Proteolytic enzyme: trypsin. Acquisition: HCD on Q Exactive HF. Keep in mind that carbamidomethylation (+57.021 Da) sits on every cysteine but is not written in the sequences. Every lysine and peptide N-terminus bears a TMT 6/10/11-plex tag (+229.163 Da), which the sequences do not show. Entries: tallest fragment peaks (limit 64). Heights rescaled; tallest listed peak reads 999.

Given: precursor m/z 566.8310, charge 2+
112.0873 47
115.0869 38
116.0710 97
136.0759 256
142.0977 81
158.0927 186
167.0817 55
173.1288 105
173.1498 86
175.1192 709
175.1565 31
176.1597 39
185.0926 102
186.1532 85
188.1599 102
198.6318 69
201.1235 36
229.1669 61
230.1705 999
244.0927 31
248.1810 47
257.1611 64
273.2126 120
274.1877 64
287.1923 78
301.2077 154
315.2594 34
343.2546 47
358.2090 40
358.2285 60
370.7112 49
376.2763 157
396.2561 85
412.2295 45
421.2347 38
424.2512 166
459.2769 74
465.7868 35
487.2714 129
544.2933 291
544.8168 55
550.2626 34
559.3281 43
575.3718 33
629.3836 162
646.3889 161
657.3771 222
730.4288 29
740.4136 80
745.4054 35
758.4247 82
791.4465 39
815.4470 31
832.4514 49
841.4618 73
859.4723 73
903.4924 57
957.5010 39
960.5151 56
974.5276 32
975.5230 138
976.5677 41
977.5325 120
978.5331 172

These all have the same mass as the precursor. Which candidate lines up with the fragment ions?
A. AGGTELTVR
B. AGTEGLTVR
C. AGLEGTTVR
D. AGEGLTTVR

D, i.e. AGEGLTTVR. In terms of matched b and y ions, the counts are 7 for A, 8 for B, 8 for C and 11 for D.

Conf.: 99%
Peak labels: 230.17 -> cleaved tag | 175.12 -> y1 | 544.29 -> b4 | 657.38 -> b5 | 158.09 -> y1-NH3 | 629.38 -> a5 | 646.39 -> y6 | 301.21 -> b1 | 487.27 -> b3 | 273.21 -> a1 | 758.42 -> b6 | 740.41 -> b6-H2O | 459.28 -> a3 | 859.47 -> b7 | 841.46 -> b7-H2O | 274.19 -> y2 | 257.16 -> y2-NH3 | 358.23 -> b2 | 832.45 -> y8 | 112.09 -> imm R-NH3 | 358.21 -> y3-NH3 | 244.09 -> internal GEG | 730.43 -> a6